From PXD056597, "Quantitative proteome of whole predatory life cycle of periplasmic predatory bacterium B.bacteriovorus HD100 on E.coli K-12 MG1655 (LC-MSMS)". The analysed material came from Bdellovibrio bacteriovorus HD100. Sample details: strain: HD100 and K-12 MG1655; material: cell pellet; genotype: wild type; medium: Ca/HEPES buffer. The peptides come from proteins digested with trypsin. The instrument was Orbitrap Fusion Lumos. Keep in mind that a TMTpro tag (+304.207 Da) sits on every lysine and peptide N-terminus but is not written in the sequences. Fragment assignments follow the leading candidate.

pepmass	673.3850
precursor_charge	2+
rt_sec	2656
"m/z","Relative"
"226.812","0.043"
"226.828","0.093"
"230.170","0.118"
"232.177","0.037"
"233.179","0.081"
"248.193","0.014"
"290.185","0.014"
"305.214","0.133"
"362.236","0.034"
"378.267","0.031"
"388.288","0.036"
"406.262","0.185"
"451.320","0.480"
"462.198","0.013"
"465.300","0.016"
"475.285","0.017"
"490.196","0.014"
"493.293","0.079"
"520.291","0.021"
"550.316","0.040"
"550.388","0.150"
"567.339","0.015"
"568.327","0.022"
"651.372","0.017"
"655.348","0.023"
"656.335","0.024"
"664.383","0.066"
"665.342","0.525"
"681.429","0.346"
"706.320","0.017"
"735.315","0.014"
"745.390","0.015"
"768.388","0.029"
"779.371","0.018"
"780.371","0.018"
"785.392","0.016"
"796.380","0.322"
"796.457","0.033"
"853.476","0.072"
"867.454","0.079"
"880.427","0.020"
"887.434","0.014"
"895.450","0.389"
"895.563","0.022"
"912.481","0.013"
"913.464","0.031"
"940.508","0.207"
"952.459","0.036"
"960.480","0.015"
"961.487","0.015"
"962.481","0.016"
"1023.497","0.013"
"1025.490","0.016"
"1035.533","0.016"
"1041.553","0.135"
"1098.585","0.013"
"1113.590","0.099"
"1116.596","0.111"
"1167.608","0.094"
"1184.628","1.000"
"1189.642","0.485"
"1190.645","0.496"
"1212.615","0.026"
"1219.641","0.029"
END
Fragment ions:
whole tag: 305.214
a1: 378.267
b1: 406.262
y1: 451.320
a2: 465.300
b2-H2O: 475.285
b2: 493.293
b3: 550.316
y2: 550.388
parent-H2O++: 664.383
b4: 665.342
y3: 681.429
a5: 768.388
b5: 796.380
y4: 796.457
y5: 853.476
a6: 867.454
b6: 895.450
y6: 940.508
Putative peptide: TSGDMVK
Probability: 99%
Monoisotopic mass: 1344.7568 Da; Explained intensity: 48%; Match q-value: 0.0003; Neutral mass: 1344.755 Da